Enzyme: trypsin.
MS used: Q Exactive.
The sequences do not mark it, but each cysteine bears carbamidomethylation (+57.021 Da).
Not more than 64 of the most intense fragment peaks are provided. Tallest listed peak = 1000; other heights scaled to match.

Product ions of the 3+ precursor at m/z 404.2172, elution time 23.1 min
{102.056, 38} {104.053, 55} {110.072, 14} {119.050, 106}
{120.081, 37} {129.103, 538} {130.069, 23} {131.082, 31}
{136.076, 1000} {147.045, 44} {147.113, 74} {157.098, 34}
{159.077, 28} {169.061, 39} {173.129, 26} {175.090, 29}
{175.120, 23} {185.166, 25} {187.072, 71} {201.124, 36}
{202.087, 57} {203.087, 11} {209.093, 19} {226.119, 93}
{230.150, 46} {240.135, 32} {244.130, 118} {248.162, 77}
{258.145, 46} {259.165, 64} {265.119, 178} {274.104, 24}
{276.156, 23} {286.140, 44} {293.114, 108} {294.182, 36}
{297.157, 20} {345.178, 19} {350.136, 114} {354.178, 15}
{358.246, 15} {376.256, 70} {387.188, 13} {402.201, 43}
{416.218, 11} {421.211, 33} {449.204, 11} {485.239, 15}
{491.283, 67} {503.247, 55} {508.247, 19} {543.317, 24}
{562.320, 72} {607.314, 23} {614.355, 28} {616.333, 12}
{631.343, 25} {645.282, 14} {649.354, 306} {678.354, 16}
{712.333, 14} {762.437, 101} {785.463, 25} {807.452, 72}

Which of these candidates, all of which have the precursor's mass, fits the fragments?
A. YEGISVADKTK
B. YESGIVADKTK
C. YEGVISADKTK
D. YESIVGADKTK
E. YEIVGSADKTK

Select C (YEGVISADKTK). Matched b and y ions per candidate: 7 for A, 6 for B, 10 for C, 6 for D and 7 for E.

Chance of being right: 0.99
Peak identities: 147.113 [y1], 248.162 [y2], 376.256 [y3], 491.283 [y4], 562.320 [y5], 649.354 [y6], 762.437 [y7], 293.114 [b2], 350.136 [b3], 449.204 [b4], 129.103 [y1-H2O], 230.150 [y2-H2O], 358.246 [y3-H2O], 631.343 [y6-H2O], 265.119 [a2], 421.211 [a4], 131.082 [internal-SA-CO], 157.098 [internal-GV], 159.077 [internal-SA], 169.061 [internal-EG-H2O], 173.129 [internal-IS-CO], 187.072 [internal-EG], 201.124 [internal-IS], 244.130 [internal-DK], 274.104 [internal-SAD], 286.140 [internal-EGV], 345.178 [internal-DKT], 387.188 [internal-ISAD], 402.201 [internal-SADK], 416.218 [internal-ADKT], 102.056 [imm(E)], 136.076 [imm(Y)]